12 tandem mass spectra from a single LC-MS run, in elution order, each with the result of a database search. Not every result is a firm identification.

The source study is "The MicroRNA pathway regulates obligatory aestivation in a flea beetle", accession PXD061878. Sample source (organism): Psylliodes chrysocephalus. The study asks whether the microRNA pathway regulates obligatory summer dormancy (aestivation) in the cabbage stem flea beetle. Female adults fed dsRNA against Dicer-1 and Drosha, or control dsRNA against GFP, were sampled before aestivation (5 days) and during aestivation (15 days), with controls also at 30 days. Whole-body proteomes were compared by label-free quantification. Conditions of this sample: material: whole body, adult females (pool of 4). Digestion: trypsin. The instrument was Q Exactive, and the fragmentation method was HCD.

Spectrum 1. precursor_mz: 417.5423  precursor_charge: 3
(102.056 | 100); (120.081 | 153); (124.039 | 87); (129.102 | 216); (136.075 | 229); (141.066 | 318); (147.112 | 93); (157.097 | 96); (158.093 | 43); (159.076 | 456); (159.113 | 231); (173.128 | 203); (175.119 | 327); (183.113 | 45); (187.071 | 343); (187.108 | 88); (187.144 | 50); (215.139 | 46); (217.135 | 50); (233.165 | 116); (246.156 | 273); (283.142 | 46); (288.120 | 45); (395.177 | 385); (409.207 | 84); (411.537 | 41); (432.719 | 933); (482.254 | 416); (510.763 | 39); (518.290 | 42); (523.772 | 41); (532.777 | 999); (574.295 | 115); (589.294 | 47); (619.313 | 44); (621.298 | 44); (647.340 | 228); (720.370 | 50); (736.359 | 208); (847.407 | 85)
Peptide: GETVGFREEAR
ID confidence: high
PTMs: none
Explained intensity: 61%
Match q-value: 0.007
Residues whose order the peaks leave open: G1-E2, G5-E9
Identified fragments: y9^2 at 532.777, y7^2 at 432.719, a2 at 159.076, y8^2 at 482.254, b2 at 187.071, y1 at 175.119, y2 at 246.156, int. VG-CO at 129.102, immonium F at 120.081, immonium E at 102.056, int. VG at 157.097, y7-NH3 at 847.407, b3 at 288.120, y1-NH3 at 158.093, y9-H2O^2 at 523.772, prec-H2O^3 at 411.537

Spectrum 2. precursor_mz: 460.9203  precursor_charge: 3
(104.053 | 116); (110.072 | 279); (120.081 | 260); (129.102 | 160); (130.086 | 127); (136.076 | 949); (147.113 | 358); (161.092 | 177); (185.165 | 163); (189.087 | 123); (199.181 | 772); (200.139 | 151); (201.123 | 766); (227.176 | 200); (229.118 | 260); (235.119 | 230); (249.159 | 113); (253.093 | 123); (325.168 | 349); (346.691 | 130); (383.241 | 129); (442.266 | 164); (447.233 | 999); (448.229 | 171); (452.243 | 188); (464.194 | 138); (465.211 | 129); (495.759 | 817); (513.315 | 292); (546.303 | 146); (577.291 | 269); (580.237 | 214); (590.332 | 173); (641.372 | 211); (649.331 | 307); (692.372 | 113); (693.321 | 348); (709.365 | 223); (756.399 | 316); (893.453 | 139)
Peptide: no reliable match

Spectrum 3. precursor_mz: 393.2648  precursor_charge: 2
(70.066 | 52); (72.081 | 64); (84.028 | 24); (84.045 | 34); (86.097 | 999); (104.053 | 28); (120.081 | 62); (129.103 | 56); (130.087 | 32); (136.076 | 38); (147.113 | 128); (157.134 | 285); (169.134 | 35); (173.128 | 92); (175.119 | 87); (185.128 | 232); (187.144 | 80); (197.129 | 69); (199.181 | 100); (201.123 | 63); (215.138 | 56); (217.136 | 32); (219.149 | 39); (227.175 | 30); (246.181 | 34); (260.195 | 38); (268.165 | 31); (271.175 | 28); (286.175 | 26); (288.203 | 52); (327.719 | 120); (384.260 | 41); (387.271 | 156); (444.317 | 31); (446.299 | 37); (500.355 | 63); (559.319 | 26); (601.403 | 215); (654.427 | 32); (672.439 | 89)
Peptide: IATIVIR
ID confidence: very high
PTMs: none
Explained intensity: 73%
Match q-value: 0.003
Residues whose order the peaks leave open: none
Identified fragments: immonium L/I at 86.097, a2 at 157.134, b2 at 185.128, y5 at 601.403, y3 at 387.271, y6-H2O^2 at 327.719, y6 at 672.439, y1 at 175.119, int. TI-CO at 187.144, int. TI-H2O at 197.129, immonium V at 72.081, y4 at 500.355, int. TI at 215.138, y2 at 288.203, prec-H2O^2 at 384.260, y6-H2O at 654.427, b3-H2O at 268.165, y2-NH3 at 271.175, b3 at 286.175

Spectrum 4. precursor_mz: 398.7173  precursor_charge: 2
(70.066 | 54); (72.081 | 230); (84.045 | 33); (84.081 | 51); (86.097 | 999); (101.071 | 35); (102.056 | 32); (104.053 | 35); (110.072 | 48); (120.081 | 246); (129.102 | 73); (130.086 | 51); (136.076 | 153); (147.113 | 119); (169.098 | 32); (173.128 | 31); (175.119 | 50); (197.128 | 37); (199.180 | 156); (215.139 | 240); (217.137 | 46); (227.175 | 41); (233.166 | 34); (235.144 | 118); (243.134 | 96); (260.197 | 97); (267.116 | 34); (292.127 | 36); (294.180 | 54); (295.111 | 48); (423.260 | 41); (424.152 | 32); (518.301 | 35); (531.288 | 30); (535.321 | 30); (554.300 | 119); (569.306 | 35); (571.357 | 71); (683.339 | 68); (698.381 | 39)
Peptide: not identified

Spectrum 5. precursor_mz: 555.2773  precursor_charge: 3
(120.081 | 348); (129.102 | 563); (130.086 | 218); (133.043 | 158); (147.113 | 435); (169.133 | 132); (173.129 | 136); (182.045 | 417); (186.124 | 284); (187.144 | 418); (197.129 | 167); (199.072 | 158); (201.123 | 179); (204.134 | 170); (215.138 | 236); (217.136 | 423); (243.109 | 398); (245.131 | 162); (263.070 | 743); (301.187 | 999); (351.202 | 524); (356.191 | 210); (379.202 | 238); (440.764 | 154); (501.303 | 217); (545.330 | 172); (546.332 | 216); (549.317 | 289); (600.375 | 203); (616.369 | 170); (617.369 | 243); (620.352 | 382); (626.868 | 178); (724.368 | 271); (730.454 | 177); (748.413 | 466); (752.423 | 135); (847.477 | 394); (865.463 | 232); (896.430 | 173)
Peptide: no reliable match

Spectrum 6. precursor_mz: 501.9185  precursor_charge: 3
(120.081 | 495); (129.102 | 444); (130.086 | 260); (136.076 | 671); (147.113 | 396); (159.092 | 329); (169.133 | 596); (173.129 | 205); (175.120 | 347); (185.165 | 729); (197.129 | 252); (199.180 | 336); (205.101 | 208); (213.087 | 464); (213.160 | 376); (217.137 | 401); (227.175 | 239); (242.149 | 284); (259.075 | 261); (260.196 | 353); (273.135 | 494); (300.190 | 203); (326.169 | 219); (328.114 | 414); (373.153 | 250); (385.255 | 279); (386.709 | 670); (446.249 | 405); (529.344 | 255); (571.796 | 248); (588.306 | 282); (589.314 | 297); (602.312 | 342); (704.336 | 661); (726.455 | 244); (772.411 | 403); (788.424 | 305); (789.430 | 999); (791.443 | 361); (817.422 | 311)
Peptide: NWPVDHQFYVAK
ID confidence: low
Identified fragments: immonium Y at 136.076, immonium F at 120.081, a2 at 273.135, y1-H2O at 129.102, y1 at 147.113, y10^2 at 602.312, immonium W at 159.092, y1-NH3 at 130.086, y3-NH3 at 300.190

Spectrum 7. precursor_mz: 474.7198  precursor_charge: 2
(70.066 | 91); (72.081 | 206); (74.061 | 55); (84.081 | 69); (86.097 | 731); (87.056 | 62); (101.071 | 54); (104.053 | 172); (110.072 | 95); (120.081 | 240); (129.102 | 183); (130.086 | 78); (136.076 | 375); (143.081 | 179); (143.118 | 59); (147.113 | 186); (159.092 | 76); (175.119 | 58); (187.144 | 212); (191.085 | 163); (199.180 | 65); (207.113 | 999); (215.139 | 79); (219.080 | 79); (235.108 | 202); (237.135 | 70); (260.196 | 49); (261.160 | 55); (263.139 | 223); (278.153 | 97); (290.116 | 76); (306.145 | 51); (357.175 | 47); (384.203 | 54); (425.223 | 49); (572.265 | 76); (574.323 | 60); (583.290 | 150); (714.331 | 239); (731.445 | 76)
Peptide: FSMYC[+57.0215]LK
ID confidence: low
Identified fragments: a2 at 207.113, immonium L/I at 86.097, immonium Y at 136.076, immonium F at 120.081, y5 at 714.331, b2 at 235.108, y1 at 147.113, y1-H2O at 129.102, immonium M at 104.053, int. SM-CO at 191.085, y4 at 583.290, int. SM at 219.080, y1-NH3 at 130.086, immonium K-NH3 at 84.081, y2 at 260.196

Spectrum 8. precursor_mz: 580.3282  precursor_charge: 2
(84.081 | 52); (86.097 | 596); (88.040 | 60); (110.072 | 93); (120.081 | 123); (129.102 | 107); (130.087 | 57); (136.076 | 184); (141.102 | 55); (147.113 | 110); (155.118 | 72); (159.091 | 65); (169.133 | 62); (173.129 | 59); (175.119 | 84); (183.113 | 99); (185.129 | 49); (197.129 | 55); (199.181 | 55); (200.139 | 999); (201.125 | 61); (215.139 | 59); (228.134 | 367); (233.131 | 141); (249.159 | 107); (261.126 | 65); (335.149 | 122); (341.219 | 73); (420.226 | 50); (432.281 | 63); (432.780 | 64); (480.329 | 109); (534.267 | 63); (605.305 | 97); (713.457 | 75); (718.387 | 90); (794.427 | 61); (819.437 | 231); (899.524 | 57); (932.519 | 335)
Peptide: NILTLANSWK
ID confidence: very high
PTMs: none
Explained intensity: 65%
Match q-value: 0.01
Residues whose order the peaks leave open: N1-I2, S8-W9
Identified fragments: a2 at 200.139, immonium L/I at 86.097, b2 at 228.134, y8 at 932.519, y7 at 819.437, y1 at 147.113, y1-H2O at 129.102, y5 at 605.305, y6 at 718.387, b3 at 341.219, immonium W at 159.091, y4 at 534.267, int. LT at 215.139, y1-NH3 at 130.087, int. LT-H2O at 197.129, immonium K-NH3 at 84.081, y3 at 420.226, int. LA at 185.129

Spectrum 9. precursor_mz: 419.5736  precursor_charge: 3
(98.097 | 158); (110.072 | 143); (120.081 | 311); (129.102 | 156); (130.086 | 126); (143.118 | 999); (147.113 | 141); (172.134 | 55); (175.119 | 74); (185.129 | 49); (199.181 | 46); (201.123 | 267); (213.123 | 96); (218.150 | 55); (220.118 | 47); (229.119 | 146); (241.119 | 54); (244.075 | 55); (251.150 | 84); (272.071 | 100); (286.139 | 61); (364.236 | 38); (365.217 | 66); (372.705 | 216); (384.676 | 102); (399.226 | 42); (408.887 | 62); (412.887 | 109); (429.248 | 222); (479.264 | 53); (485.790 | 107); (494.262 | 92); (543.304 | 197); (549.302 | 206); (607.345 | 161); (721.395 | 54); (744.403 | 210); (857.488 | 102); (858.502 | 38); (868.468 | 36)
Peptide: none found

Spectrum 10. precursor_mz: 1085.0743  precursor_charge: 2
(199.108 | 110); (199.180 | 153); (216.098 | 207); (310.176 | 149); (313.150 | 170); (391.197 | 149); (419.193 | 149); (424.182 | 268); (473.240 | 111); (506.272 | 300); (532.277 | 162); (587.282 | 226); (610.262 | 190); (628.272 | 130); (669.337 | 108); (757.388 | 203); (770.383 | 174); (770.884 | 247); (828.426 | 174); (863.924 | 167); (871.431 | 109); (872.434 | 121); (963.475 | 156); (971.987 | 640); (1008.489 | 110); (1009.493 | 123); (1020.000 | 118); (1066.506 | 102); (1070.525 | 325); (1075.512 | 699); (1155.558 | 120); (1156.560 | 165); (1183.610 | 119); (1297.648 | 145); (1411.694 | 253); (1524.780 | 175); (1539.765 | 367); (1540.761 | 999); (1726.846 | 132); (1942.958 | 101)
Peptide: no peptide assigned
Several fragments fit a peptide of similar m/z: EPSQWPSSIFHTTYPFSR, 2+, precursor 1084.01. Ions: y4 at 506.272, b5 at 628.272, y5 at 669.337, y6 at 770.383, y7 at 871.431, y8 at 1008.489, y9 at 1155.558, y13 at 1539.765

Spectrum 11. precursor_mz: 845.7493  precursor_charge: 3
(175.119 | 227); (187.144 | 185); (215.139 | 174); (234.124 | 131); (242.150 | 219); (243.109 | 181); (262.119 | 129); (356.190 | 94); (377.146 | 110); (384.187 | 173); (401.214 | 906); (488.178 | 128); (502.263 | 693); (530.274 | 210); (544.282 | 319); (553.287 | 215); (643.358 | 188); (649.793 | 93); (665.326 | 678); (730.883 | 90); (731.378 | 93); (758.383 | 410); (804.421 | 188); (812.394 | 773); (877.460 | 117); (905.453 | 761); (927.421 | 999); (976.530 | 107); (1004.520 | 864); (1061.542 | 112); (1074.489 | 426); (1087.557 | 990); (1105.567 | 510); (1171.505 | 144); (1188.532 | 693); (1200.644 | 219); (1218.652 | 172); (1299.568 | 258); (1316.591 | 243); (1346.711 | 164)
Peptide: none found

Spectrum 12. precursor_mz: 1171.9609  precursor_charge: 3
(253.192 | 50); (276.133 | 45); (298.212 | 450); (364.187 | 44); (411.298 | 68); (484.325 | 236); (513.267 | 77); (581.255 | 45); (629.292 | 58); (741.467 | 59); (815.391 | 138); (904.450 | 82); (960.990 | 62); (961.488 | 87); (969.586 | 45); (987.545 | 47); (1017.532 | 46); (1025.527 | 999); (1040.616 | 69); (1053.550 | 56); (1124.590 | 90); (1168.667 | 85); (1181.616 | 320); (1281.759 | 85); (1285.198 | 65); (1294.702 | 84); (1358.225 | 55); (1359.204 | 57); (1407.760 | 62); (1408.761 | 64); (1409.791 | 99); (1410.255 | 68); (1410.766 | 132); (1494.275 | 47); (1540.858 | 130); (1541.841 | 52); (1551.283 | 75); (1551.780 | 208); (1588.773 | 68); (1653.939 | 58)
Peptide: no confident match